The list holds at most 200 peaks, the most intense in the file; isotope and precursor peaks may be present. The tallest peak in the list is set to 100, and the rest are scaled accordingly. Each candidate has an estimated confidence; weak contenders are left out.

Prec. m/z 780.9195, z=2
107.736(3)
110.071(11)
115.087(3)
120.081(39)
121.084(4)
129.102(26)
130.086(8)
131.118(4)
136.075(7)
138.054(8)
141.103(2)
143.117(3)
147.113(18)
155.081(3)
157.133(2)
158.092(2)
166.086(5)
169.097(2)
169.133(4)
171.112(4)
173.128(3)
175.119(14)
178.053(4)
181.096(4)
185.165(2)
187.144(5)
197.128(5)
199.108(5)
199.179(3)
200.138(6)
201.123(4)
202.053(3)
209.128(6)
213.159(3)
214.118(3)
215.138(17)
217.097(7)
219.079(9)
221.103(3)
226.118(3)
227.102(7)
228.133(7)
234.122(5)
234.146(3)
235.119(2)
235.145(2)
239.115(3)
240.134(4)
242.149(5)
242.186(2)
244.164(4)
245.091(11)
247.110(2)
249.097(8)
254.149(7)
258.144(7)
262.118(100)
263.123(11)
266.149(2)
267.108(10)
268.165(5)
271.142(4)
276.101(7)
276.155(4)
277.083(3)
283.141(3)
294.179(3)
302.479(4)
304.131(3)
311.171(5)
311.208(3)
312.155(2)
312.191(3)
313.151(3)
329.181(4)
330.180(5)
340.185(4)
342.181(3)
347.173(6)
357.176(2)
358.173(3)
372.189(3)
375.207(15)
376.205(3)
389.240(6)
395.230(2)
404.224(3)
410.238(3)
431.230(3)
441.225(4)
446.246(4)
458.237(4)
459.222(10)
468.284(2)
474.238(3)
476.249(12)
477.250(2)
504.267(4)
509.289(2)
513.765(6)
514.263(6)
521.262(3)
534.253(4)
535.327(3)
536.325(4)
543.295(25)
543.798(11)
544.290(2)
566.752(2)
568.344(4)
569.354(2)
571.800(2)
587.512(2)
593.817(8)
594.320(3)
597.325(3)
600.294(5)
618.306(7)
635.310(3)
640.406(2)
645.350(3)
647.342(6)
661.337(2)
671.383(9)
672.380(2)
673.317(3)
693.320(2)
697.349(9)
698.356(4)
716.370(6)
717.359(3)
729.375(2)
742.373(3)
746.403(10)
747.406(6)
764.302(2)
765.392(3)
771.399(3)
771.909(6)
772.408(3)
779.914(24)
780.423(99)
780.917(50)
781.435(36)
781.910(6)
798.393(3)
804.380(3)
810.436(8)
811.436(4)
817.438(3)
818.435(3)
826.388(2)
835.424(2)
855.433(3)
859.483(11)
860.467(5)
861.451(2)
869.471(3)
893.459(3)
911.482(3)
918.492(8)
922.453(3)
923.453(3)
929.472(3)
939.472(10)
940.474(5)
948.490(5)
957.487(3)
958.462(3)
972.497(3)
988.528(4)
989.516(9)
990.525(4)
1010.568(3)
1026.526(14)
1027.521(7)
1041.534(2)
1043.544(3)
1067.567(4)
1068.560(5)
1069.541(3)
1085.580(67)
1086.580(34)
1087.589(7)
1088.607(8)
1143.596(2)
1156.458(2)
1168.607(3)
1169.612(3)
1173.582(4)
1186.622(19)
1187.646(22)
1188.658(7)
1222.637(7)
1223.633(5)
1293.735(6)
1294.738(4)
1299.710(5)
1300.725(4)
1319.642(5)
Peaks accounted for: 147.113 [y1 +K], 276.155 [y2 +E], 389.240 [y3 +I], 504.267 [y4 +D], 618.306 [y5 +N], 746.403 [y6 +K], 859.483 [y7 +I], 988.528 [y8 +E], 1085.580 [y9 +P], 543.295 [y9++], 1186.622 [y10 +T], 593.817 [y10++], 1299.710 [y11 +I], 262.118 [b2 +FN], 375.207 [b3 +I], 476.249 [b4 +T], 129.102 [y1-H2O], 130.086 [y1-NH3], 258.144 [y2-H2O], 600.294 [y5-H2O], 729.375 [y6-NH3], 1067.567 [y9-H2O], 1068.560 [y9-NH3], 1168.607 [y10-H2O], 1169.612 [y10-NH3], 245.091 [b2-NH3], 358.173 [b3-NH3], 458.237 [b4-H2O], 459.222 [b4-NH3], 798.393 [b7-NH3], 234.122 [a2], 771.909 [prec-H2O++], 780.917 [prec++], 171.112 [internal TP-CO], 181.096 [internal TP-H2O], 187.144 [internal IT-CO], 197.128 [internal IT-H2O], 199.108 [internal TP], 200.138 [internal NI-CO], 215.138 [internal IT], 227.102 [internal PE], 228.133 [internal NI], 242.186 [internal IK], 294.179 [internal ITP-H2O], 311.171 [internal NIT-H2O], 312.191 [internal ITP], 329.181 [internal NIT], 340.185 [internal PEI], 468.284 [internal PEIK], 697.349 [internal PEIKND], 120.081 [imm F], 121.084 [imm F isotope], 263.123 [b2 isotope], 477.250 [b4 isotope], 543.798 [y9++ isotope], 594.320 [y10++ isotope], 698.356 [internal PEIKND isotope], 747.406 [y6 isotope], 772.408 [prec-H2O++ isotope], 1086.580 [y9 isotope], 1087.589 [y9 2nd isotope]
Peptide call: FNITPEIKNDIEK 99%
Formula: C70H113N17O23; Theoretical neutral mass: 1559.8195 Da; Precursor mass error: +3.2 ppm; Cleavages seen: 11 of 12; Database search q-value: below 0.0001; Protein: Carnitine O-acetyltransferase (Crat, Q704S8); Residues: 383-395; Protein's organism: Rattus norvegicus; Precursor neutral mass: 1559.824 Da

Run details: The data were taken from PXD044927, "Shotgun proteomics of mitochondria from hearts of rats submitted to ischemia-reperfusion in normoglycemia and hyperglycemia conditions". Species: Rattus norvegicus. Sample details: material: cardiac mitochondria; treatment: ex vivo ischemia-reperfusion; medium: hyperglycemic Krebs-Henseleit buffer. The proteins had been digested by trypsin. Acquisition was done on Q Exactive HF.